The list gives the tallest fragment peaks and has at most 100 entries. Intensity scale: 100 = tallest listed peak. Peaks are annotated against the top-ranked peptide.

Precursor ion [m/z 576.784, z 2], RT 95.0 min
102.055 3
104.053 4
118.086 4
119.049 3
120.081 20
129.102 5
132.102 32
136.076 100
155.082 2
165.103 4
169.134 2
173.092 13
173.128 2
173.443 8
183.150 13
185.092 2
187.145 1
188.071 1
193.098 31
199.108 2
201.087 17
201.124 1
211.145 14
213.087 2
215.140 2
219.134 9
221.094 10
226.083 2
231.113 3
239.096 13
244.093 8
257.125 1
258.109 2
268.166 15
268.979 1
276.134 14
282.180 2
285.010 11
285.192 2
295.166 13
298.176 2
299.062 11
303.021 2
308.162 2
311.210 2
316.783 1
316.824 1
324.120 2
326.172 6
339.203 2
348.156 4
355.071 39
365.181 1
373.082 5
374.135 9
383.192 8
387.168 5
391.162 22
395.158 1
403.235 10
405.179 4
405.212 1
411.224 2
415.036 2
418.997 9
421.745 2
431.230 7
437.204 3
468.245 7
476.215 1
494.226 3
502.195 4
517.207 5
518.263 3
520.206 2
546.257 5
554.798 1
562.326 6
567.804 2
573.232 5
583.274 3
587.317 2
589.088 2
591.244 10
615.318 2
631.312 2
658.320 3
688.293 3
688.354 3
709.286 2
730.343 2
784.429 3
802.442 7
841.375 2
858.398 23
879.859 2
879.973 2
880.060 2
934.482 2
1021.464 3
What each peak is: 102.06 (immonium E), 120.08 (immonium F), 132.10 (y1+), 136.08 (immonium Y), 173.09 (a2+), 201.09 (b2+), 268.17 (PLG internal), 295.17 (y2+), 326.17 (DPL internal), 348.16 (b3+), 383.19 (DPLG internal), 387.17 (EFQ-H2O internal), 391.16 (FQD internal), 405.18 (EFQ internal), 431.23 (PLGY internal), 476.22 (b4+), 520.21 (EFQD internal), 562.33 (y5+), 573.23 (b5-H2O+), 591.24 (b5+), 688.29 (b6+), 841.38 (b8-NH3+), 858.40 (b8+), 1021.46 (b9+)
Top candidate: AEFQDPLGYI
Confidence in the match: almost certain
Elemental formula: C54H77N11O17
Intensity explained: 47%
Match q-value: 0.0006
Stretches of unproven order: A1-E2, L7-G8

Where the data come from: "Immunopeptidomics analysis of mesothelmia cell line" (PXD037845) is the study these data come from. Species of origin: Homo sapiens. Data were acquired on peptides that had not been treated with a protease. The experiment used Orbitrap Fusion as its mass spectrometer.